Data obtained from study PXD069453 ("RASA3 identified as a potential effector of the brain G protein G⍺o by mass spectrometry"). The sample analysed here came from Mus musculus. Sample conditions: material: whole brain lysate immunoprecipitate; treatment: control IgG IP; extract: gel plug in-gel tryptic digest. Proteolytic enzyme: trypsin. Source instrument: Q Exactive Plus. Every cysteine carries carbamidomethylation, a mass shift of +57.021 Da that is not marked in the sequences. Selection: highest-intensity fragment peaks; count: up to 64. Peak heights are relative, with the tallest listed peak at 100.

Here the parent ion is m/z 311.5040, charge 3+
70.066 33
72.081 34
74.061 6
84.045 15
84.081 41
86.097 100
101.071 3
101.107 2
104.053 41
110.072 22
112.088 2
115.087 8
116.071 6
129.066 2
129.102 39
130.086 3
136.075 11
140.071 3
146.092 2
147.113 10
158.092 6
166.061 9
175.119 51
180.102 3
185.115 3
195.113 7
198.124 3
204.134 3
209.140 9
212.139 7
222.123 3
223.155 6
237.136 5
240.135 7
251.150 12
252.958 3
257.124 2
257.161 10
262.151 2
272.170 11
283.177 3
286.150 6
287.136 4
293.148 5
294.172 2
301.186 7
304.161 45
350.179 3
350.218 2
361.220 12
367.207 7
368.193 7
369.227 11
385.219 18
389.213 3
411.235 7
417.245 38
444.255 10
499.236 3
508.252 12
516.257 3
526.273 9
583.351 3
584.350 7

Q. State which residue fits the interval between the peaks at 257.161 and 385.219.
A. Peak-to-peak difference 128.058; matches glutamine (Q), residue mass 128.059.

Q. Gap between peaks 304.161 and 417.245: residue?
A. The residue mass of leucine or isoleucine (L/I) is 113.084, which matches the gap of 113.084.

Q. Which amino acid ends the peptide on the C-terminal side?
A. R, arginine.

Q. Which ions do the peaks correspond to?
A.
175.12 → y1
304.16 → y2
417.25 → y3
257.16 → b2
385.22 → b3
516.26 → b4
158.09 → y1-NH3
286.15 → y2-H2O
287.14 → y2-NH3
240.14 → b2-NH3
367.21 → b3-H2O
368.19 → b3-NH3
499.24 → b4-NH3
101.11 → a1
257.12 → int(QQ)
84.05 → E-H2O immonium
84.08 → K-NH3 immonium
86.10 → L/I immonium
101.07 → Q immonium
104.05 → M immonium
112.09 → R-NH3 immonium

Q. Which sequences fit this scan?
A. KQQMLER
Estimated confidence: confident, 98%
Runners-up: none found

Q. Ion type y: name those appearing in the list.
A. y1, y2 and y3.

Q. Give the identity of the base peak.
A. Ion: L/I immonium. m/z: 86.097. Corresponds to the immonium ion of leucine or isoleucine.

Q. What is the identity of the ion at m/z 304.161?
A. The ion observed at m/z 304.161 is y2. It represents the last 2 residues (ER), charge 1+.

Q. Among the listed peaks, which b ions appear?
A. b2, b3 and b4.